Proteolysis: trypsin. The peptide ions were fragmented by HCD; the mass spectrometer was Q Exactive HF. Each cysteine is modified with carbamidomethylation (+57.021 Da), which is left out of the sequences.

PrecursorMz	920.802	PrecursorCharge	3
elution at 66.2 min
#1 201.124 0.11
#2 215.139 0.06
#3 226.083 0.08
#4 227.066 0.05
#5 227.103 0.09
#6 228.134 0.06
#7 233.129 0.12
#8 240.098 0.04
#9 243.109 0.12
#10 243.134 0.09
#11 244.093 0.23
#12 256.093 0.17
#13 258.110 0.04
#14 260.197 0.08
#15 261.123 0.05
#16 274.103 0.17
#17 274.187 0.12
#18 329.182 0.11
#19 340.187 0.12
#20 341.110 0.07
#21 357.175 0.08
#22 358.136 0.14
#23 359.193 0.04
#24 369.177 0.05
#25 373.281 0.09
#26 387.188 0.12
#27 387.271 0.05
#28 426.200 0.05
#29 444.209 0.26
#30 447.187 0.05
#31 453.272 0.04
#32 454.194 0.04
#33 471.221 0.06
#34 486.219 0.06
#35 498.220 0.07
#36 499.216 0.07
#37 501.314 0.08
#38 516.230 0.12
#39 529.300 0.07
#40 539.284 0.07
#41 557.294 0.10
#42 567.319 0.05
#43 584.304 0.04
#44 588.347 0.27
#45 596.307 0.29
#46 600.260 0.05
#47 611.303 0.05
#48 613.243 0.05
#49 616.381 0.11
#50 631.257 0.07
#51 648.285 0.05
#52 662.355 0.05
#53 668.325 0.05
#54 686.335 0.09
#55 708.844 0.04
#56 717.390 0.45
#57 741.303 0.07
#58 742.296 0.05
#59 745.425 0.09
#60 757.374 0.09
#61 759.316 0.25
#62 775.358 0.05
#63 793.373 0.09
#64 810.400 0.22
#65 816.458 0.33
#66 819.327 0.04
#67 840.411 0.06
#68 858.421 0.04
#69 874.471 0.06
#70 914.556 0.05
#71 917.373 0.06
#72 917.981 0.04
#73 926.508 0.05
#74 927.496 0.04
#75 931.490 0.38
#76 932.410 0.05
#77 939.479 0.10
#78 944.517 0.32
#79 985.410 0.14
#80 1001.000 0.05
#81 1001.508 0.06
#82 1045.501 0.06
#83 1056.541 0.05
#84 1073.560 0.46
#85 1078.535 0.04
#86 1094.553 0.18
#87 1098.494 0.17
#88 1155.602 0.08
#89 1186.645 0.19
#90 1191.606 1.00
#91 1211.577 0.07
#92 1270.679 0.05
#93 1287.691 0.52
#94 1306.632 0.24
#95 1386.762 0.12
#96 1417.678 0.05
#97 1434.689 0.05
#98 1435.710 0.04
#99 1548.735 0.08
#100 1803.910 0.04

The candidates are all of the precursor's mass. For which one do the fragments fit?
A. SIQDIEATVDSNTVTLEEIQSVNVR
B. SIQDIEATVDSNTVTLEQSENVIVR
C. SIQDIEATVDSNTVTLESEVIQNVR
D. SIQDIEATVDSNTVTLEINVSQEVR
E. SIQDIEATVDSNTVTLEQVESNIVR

Choose E, SIQDIEATVDSNTVTLEQVESNIVR.

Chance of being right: 0.99
Fragment matches:
201.124 → b2
274.187 → y2
329.182 → b3
357.175 → internal IQD
387.188 → internal ATVD
387.271 → y3
426.200 → b4-18
444.209 → b4
486.219 → internal QDIE
501.314 → y4
529.300 → a5
539.284 → b5-18
557.294 → b5
588.347 → y5
668.325 → b6-18
686.335 → b6
717.390 → y6
757.374 → b7
816.458 → y7
840.411 → b8-18
858.421 → b8
926.508 → y8-18
927.496 → y8-17
939.479 → b9-18
944.517 → y8
1056.541 → y9-17
1073.560 → y9
1186.645 → y10
1287.691 → y11
1386.762 → y12
1803.910 → y16